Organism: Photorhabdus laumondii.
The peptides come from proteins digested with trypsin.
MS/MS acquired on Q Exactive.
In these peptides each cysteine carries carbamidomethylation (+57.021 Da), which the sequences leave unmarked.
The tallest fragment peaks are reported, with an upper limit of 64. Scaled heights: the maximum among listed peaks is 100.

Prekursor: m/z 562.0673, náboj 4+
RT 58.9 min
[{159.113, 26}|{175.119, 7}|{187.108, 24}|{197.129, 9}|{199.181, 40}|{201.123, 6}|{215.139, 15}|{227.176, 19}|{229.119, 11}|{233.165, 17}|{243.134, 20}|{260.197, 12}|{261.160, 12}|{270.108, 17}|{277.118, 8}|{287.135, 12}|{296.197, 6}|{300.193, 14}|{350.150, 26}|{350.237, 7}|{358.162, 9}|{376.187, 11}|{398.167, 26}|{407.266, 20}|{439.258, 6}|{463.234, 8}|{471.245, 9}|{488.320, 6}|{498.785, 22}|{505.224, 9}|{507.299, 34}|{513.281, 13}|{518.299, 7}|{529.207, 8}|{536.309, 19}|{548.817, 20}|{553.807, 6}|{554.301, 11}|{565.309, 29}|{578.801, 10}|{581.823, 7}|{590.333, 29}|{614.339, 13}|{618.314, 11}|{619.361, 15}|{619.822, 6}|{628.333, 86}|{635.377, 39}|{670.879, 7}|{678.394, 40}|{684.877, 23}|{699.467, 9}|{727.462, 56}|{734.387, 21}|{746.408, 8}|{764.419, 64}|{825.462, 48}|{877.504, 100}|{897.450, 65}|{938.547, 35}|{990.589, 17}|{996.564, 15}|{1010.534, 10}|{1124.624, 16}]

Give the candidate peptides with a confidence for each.
FKRPVVPGDQMILEVEFIK (prob. 99%)

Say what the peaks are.
int. PV: 197.129
int. EV-CO: 201.123
int. LE-CO: 215.139
int. EV: 229.119
int. FI-CO: 233.165
int. LE: 243.134
y2: 260.197
int. FI: 261.160
int. PGD: 270.108
int. EF: 277.118
int. PVV: 296.197
int. EVE: 358.162
int. VEF: 376.187
int. PGDQ: 398.167
y3: 407.266
y7(2+): 439.258
int. LEVE: 471.245
b9(2+): 498.785
int. EVEF: 505.224
y4-H2O: 518.299
int. PGDQM: 529.207
y4: 536.309
b10-H2O(2+): 553.807
b10-NH3(2+): 554.301
b11-NH3(2+): 619.822
b11(2+): 628.333
y5: 635.377
b12(2+): 684.877
a6: 699.467
b6: 727.462
y6-H2O: 746.408
y6: 764.419
y7: 877.504
y8: 990.589
b9: 996.564
b10: 1124.624
Likely co-fragmented peptide: LLYDMLLSR/2 at m/z 562.31, with y1 175.119, b2 227.176, y4 488.320, y5 619.361, y6 734.387, y7 897.450, y8 1010.534